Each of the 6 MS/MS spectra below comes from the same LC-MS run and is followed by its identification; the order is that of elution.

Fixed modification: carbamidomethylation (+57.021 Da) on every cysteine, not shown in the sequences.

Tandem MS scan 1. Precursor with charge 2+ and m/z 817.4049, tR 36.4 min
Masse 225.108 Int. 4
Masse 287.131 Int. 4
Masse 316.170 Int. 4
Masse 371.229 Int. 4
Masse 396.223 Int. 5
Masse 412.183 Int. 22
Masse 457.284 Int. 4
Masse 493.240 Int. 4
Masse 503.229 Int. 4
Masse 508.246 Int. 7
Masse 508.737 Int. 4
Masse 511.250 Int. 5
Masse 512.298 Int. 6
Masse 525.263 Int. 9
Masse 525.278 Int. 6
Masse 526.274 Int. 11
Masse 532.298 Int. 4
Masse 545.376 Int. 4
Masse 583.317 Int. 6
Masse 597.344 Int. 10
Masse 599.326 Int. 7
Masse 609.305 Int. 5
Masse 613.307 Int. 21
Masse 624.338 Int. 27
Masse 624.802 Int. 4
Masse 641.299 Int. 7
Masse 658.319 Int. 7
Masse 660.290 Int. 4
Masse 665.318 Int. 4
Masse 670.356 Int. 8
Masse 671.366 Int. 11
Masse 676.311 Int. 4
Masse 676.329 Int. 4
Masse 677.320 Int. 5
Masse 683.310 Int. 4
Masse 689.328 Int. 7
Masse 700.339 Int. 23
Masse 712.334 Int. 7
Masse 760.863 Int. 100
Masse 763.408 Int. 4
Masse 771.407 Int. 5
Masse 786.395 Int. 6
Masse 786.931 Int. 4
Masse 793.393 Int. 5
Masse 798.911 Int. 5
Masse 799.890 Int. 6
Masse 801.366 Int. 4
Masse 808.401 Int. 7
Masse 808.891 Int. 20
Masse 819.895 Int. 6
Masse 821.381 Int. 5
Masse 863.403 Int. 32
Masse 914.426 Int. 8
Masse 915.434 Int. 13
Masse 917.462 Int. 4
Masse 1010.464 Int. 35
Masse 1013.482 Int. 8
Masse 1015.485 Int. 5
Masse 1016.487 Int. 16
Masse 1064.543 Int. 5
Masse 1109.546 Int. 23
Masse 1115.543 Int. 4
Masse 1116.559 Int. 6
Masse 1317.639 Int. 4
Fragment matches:
b4: 396.22
PANE internal: 412.18
b5-NH3: 508.25
PANEV internal: 511.25
b5: 525.26
y4: 526.27
y5: 613.31
b6: 624.34
PANEVF internal: 658.32
y6-NH3: 683.31
y6: 700.34
y12 2+: 712.33
y13 2+: 760.86
b7: 771.41
p-H2O 2+: 808.40
p-NH3 2+: 808.89
y7: 863.40
y8: 1010.46
y9: 1109.55
Match: LPANEVFYSSHVDR
Est. probability: 0.99
Other possibilities: n/a
PTMs: none
Formula: C73H108N20O23
Monoisotopic mass: 1632.7896 Da
Precursor error: +3.4 ppm

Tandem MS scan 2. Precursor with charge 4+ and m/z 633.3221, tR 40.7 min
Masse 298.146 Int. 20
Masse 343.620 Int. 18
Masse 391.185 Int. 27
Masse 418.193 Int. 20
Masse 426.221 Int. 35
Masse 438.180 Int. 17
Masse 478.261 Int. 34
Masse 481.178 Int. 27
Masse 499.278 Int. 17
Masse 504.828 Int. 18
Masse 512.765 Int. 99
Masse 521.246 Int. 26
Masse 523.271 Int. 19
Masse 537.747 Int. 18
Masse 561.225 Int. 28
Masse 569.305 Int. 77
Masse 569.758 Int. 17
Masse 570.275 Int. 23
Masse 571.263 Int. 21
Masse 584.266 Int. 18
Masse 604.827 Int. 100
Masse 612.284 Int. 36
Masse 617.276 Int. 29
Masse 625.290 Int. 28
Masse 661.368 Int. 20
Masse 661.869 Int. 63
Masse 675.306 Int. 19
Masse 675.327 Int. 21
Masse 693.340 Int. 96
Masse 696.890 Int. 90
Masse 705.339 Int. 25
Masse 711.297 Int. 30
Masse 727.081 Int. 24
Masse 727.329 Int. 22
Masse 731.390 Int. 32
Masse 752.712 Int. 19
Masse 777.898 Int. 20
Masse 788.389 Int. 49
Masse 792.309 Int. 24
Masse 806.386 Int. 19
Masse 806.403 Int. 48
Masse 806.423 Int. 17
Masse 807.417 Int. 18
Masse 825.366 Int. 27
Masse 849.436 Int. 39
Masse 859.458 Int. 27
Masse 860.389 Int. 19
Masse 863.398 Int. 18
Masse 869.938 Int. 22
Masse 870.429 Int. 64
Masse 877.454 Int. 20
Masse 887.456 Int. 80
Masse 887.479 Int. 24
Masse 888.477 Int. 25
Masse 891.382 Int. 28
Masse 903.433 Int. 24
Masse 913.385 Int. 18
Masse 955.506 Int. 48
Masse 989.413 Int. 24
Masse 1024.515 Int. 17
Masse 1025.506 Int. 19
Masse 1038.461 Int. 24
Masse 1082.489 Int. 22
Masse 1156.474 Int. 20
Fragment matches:
y3: 391.19
SSKD internal: 418.19
b9 2+: 512.77
b10 2+: 569.31
y10 2+: 569.76
b11 2+: 604.83
b12 2+: 661.37
b6: 675.31
y6-H2O: 675.33
y6: 693.34
b13 2+: 696.89
b7: 788.39
y8: 849.44
b16 2+: 869.94
b8-NH3: 870.43
b8: 887.46
b9: 1024.52
Match: RDTQSSLVHIALACEGVSSKDEK
Est. probability: 0.99
Other possibilities: n/a
PTMs: only the fixed ones
Formula: C104H176N32O39S
Monoisotopic mass: 2529.2493 Da
Precursor error: +3.9 ppm

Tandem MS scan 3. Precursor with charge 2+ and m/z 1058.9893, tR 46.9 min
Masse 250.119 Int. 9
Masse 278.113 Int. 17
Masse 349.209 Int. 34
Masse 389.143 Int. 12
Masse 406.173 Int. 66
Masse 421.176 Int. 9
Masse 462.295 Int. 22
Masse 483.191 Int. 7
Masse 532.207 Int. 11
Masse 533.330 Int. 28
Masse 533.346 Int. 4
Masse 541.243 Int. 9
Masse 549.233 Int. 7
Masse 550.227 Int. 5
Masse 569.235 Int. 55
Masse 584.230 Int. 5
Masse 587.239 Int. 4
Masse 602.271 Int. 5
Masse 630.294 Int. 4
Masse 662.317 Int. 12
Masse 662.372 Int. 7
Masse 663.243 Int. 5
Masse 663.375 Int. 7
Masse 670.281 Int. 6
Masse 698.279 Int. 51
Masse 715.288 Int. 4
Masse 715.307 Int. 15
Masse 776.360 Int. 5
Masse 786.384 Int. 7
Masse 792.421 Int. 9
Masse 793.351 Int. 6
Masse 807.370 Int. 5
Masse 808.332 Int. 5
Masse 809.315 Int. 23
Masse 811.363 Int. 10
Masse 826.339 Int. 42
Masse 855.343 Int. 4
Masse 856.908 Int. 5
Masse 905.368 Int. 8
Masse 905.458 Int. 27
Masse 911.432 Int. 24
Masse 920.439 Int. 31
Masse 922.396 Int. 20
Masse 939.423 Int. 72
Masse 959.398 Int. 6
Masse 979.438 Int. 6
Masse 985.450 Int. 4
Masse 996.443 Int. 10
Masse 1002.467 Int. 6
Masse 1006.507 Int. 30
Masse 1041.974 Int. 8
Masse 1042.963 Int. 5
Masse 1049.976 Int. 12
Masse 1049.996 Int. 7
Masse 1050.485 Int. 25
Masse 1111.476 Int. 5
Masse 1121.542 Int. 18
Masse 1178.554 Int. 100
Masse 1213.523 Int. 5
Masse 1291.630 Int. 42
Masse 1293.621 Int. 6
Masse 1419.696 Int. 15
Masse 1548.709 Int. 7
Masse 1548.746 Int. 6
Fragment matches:
a2: 250.12
b2: 278.11
y3: 349.21
b3-NH3: 389.14
b3: 406.17
y4: 462.30
y5: 533.33
a4: 541.24
QYEQ internal: 549.23
b4: 569.24
y6: 662.37
a5: 670.28
b5: 698.28
b6-H2O: 808.33
b6-NH3: 809.32
b6: 826.34
y8: 905.46
y16-H2O 2+: 911.43
y16 2+: 920.44
b7-NH3: 922.40
b7: 939.42
b8: 996.44
y9: 1006.51
p-H2O 2+: 1049.98
p-NH3 2+: 1050.49
b9: 1111.48
y10: 1121.54
y11: 1178.55
y12: 1291.63
y13: 1419.70
y14: 1548.75
Match: NYQYEQLGDTNEEALTTK
Est. probability: 0.99
Other possibilities: n/a
PTMs: none
Formula: C90H137N23O36
Monoisotopic mass: 2115.9597 Da
Precursor error: +2.1 ppm

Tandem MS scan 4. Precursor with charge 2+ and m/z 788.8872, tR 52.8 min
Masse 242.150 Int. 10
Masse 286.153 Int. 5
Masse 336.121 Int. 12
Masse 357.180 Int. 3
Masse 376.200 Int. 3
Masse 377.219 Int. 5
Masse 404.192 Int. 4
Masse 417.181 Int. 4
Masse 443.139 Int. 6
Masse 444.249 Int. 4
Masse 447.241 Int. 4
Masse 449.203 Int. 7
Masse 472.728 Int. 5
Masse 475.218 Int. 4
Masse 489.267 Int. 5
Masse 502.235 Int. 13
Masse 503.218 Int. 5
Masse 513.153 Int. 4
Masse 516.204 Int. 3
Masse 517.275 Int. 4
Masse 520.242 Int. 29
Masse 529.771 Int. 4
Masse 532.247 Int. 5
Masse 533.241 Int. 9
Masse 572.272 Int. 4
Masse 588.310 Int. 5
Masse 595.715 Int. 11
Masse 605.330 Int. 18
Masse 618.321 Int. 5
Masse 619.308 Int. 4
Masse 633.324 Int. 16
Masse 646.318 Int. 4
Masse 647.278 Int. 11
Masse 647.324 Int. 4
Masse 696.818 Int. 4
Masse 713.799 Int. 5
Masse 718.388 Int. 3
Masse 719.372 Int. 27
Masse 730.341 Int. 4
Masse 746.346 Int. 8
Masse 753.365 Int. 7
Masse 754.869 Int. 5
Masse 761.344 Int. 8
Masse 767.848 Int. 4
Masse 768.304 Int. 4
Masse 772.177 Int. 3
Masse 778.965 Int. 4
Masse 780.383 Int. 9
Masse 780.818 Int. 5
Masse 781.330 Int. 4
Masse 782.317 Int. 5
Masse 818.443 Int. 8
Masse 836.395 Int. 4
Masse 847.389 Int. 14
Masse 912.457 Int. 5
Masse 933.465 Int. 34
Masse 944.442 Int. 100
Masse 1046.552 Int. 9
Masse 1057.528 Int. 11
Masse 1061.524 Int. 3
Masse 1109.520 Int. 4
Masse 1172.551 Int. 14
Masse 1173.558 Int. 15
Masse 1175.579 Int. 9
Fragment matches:
b3: 242.15
y2-NH3: 286.15
GYD internal: 336.12
LGYD internal: 449.20
y8 2+: 472.73
b5-H2O: 502.24
b5: 520.24
y4: 532.25
a6: 605.33
b6: 633.32
y5: 647.28
y12 2+: 696.82
y6: 746.35
y13 2+: 753.37
y7: 847.39
y8: 944.44
y9: 1057.53
y10: 1172.55
y10 iso1: 1173.56
Match: ALGYDLPTVDDNQR
Est. probability: 0.99
Other possibilities: n/a
PTMs: none
Formula: C67H105N19O25
Monoisotopic mass: 1575.7529 Da
Precursor error: +4.4 ppm

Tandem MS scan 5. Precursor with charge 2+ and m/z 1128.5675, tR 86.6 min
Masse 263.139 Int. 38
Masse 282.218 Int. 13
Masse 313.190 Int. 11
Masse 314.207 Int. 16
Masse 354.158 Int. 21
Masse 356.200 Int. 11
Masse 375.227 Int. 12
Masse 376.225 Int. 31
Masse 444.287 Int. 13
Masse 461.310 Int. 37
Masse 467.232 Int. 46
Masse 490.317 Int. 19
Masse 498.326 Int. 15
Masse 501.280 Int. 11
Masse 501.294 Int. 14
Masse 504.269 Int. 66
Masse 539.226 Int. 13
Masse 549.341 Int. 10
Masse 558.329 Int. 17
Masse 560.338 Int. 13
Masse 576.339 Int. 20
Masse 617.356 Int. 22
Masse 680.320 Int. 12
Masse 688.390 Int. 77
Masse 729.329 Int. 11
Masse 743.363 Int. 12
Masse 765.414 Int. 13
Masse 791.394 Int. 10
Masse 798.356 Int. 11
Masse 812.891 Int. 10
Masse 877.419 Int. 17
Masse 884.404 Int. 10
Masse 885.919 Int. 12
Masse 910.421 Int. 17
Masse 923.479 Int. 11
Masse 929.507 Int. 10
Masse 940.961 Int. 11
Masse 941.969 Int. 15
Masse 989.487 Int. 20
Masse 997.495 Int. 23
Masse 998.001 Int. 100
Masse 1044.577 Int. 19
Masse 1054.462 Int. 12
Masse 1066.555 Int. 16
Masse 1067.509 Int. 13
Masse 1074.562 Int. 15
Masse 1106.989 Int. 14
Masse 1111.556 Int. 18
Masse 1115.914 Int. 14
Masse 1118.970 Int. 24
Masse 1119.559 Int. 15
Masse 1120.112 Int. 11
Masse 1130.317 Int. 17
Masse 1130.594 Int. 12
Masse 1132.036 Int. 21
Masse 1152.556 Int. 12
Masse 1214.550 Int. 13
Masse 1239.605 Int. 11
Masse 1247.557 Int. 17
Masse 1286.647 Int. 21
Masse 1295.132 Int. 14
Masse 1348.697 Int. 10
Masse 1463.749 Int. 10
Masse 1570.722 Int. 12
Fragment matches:
b2: 263.14
LIS internal: 314.21
y3: 375.23
b3: 376.23
y4: 504.27
b5-H2O: 558.33
b5: 576.34
y5: 617.36
y6: 688.39
y17 2+: 884.40
y18 2+: 940.96
y19 2+: 997.50
p-H2O 2+: 1119.56
y13: 1348.70
y14: 1463.75
Match: YVLISGCDTGFGNALAIELDK
Est. probability: 0.99
Other possibilities: n/a
PTMs: only the fixed ones
Formula: C100H158N24O33S
Monoisotopic mass: 2255.1144 Da
Precursor error: +2.7 ppm

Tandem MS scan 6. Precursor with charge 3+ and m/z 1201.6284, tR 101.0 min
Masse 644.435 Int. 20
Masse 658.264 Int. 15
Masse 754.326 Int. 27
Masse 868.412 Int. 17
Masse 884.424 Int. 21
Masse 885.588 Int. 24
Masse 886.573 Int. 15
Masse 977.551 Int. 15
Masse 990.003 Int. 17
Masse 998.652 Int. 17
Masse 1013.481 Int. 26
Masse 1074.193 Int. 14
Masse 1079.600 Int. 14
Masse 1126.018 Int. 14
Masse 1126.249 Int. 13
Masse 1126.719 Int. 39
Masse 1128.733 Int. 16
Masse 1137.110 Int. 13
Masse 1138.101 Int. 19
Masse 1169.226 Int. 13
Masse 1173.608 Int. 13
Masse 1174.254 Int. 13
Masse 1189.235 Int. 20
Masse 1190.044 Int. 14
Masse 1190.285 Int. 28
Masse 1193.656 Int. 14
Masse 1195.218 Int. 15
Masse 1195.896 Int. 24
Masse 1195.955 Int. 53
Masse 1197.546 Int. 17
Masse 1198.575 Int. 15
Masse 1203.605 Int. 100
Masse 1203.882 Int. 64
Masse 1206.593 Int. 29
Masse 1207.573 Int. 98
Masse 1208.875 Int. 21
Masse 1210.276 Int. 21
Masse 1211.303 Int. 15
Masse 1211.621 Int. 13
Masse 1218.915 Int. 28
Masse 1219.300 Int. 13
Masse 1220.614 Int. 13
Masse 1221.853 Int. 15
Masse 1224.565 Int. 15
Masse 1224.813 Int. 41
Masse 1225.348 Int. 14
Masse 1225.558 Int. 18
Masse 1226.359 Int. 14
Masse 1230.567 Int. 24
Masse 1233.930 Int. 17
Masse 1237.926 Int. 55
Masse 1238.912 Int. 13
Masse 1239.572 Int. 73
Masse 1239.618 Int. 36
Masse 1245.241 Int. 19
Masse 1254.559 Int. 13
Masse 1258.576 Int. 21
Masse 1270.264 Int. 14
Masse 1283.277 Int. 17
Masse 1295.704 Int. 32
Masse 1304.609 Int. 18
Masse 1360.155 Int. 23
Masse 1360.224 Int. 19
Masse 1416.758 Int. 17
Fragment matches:
y6: 644.44
b6: 658.26
b7-NH3: 754.33
b8: 884.42
y8: 885.59
y17 2+: 977.55
y9: 998.65
b9: 1013.48
y19 2+: 1079.60
y10: 1126.72
y20 2+: 1137.11
y21 2+: 1193.66
p-NH3 3+: 1195.96
b22-NH3 2+: 1230.57
y23 2+: 1295.70
y24 2+: 1360.22
y25 2+: 1416.76
Match: IDNADELLEGFLDGFKDENNQVQLQLLTAIVK
Est. probability: 0.90
Other possibilities: n/a
PTMs: none
Formula: C160H256N40O54
Monoisotopic mass: 3601.8516 Da
Precursor error: +3.3 ppm

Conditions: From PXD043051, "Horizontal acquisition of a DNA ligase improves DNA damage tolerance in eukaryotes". The sample originates from Adineta vaga. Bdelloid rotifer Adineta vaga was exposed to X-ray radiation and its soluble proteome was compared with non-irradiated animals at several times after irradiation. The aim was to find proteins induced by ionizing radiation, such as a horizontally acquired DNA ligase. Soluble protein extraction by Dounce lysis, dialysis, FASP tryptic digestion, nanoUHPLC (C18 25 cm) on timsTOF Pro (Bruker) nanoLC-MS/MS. Recorded for this sample: material: whole animal soluble protein extract. The peptides result from digestion with trypsin. Spectra were acquired on timsTOF Pro.